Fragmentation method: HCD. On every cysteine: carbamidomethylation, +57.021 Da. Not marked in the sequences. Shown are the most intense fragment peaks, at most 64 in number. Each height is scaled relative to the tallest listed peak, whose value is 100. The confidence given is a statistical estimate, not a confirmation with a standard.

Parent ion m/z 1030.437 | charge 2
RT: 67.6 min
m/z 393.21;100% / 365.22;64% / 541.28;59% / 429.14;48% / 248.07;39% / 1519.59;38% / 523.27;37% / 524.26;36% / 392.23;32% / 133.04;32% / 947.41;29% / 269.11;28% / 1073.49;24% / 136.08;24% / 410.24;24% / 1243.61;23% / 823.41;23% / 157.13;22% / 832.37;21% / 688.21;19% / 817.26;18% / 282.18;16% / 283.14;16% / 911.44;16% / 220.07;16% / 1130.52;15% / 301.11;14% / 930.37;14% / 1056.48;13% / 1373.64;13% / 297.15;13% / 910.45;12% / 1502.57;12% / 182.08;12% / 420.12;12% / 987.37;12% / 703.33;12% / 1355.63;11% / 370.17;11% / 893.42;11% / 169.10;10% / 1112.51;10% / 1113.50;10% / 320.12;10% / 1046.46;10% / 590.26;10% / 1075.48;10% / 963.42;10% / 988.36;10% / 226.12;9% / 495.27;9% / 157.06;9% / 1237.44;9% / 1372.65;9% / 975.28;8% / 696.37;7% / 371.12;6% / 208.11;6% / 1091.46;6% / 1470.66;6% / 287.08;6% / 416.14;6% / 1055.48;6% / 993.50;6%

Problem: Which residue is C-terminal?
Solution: Tyrosine, written Y.

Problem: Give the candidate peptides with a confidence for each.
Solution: QPAIMPGQSYGLEDGSCSY
Confidence: very high, 99%
Could also be: none

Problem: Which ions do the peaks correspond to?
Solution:
393.21 b4-NH3
541.28 b5
429.14 y3
248.07 int(SC)
1519.59 y14
523.27 b5-H2O
524.26 b5-NH3
392.23 b4-H2O
133.04 imm. C(cam)
269.11 y2
136.08 imm. Y
410.24 b4
1243.61 b12
823.41 b8
688.21 y6
817.26 y7
282.18 int(PAI)
283.14 int(PGQ)
220.07 int(SC-CO)
1130.52 b11
1056.48 b10-NH3
1373.64 b13+i
297.15 b3
910.45 b9
1502.57 y14-NH3
182.08 y1
420.12 int(DGSC)
987.37 y9
1355.63 b13-NH3
370.17 int(PGQS)
893.42 b9-NH3
169.10 int(PA)
1112.51 b11-H2O
1113.50 b11-NH3
590.26 int(PGQSYG)
226.12 b2
1372.65 b13
208.11 b2-H2O

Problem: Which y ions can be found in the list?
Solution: y1, y2, y3, y6, y7, y9 and y14.